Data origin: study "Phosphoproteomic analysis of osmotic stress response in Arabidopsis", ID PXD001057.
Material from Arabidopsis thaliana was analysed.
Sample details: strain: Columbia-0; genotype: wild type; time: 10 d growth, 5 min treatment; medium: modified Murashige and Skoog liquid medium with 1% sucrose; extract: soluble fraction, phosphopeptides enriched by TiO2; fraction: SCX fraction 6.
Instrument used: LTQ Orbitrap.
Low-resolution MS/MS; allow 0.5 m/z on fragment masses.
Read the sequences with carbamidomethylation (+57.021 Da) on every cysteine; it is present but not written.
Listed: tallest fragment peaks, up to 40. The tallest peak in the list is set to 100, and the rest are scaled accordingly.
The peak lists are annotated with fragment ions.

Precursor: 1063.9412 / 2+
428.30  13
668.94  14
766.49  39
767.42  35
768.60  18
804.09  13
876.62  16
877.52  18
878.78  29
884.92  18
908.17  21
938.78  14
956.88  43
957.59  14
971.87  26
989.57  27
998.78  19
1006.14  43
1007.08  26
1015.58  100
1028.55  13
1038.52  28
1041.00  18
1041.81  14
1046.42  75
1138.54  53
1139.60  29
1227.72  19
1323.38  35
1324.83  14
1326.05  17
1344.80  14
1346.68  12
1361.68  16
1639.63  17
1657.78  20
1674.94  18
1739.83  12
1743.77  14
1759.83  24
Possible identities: unknown
Precursor neutral mass: 2125.868 Da